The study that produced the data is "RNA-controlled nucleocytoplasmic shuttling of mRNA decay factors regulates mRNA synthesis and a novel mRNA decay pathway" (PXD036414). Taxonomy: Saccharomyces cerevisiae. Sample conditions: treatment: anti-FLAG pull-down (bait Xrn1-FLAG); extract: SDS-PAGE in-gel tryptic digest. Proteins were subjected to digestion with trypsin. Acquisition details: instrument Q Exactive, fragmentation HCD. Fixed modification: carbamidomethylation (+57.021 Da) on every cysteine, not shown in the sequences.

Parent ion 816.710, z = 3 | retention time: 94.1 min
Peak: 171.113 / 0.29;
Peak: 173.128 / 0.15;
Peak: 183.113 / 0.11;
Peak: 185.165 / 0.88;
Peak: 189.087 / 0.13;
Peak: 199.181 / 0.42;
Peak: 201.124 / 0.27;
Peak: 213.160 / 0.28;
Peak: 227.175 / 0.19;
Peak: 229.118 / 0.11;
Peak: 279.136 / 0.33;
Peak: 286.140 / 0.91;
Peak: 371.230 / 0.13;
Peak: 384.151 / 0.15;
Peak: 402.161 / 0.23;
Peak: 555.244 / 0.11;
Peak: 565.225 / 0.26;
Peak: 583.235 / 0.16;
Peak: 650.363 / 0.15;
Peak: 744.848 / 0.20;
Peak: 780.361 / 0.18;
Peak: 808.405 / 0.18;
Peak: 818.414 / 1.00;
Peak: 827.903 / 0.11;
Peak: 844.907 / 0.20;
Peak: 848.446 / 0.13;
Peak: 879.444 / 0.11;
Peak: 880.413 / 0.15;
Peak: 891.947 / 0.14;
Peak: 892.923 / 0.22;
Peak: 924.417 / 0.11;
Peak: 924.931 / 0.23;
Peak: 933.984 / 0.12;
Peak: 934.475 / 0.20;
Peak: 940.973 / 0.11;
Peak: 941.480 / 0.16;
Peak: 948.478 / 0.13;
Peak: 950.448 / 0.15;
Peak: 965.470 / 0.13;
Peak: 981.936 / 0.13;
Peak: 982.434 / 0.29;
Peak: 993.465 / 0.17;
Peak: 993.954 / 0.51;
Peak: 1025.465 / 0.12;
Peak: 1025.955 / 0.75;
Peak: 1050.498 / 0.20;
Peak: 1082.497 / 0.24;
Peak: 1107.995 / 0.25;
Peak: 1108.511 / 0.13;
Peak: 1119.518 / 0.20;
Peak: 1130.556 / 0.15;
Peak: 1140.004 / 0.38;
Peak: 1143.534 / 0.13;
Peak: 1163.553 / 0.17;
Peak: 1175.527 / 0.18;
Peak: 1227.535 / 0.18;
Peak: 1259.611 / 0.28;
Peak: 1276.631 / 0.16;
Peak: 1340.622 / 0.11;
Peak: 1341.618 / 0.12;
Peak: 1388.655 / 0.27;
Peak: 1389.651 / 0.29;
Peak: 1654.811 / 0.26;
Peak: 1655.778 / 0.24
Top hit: VADLSDCSLFIM[+15.9949]DEADKM[+15.9949]LSR
Estimated probability: 0.90
Elemental formula: C101H166N26O38S3
Calculated mass: 2447.1018 Da
Bond coverage: 9 of 20
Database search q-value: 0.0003
Species: Saccharomyces cerevisiae
Precursor neutral mass: 2447.108 Da
Order not fixed by the main ion series: V1-A2, C7-F10, M12-D13, E14-D16, K17-R21
Ions assigned: 171.113 b2 | 286.140 b3 | 650.363 y5 | 818.414 y7-H2O | 924.417 y15++ | 965.470 y8 | 981.936 y16++ | 982.434 y16++ 13C | 1025.465 y17++ | 1108.511 b10 | 1227.535 y10 | 1340.622 y11 | 1341.618 y11 13C